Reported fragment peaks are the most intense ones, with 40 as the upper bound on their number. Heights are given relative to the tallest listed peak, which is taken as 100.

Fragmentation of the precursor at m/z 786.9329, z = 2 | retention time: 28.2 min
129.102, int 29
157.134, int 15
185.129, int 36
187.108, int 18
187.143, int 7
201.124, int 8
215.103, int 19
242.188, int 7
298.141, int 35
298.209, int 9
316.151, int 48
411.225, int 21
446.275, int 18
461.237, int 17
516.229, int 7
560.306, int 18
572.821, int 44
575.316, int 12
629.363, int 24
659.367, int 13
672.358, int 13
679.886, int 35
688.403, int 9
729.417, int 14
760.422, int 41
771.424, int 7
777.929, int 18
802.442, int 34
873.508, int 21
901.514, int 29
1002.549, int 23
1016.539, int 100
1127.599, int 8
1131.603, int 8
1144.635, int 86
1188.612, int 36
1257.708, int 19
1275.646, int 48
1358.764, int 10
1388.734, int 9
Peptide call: LALSGEEITVVNAEK [confident, 99%]
Calculated monoisotopic mass: 1571.8407 Da; Precursor error: +6.7 ppm; Explained intensity: 33%; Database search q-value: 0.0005; Source protein: Large ribosomal subunit protein uL13 (rpl13, Q6LXM6); Taxon: Methanococcus maripaludis; Residues whose order the peaks leave open: L1-A2, T9-V10, N12-K15
Peak assignments: y1-H2O+ = 129.10, a2+ = 157.13, b2+ = 185.13, y4+ = 461.24, y5+ = 560.31, y7+ = 760.42, p-H2O++ = 777.93, y8+ = 873.51, y9+ = 1002.55, y10+ = 1131.60, y11+ = 1188.61, y12+ = 1275.65, y13+ = 1388.73
Looks chimeric with: DVTIKDVNLEGITR/2 at m/z 786.93, with b2+ = 215.10, b3+ = 316.15, y4+ = 446.28, y5+ = 575.32, b6+ = 672.36, y6+ = 688.40, b7+ = 771.42, y7+ = 802.44, y8+ = 901.51, y9+ = 1016.54, b10+ = 1127.60, y10+ = 1144.64, y12+ = 1358.76

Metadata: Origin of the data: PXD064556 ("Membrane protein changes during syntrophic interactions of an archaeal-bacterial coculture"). Organisms in this study: Nitratidesulfovibrio vulgaris str. Hildenborough and Methanococcus maripaludis S2. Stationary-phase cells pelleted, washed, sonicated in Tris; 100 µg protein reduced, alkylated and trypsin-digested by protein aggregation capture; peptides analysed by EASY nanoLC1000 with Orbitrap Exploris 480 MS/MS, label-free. Conditions of this sample: treatment: monoculture; material: whole cells; medium: CCMA medium, anaerobic, 37 °C; time: stationary phase. Protease used: trypsin. The measurements used Orbitrap Exploris 480 as the mass spectrometer and HCD for fragmentation.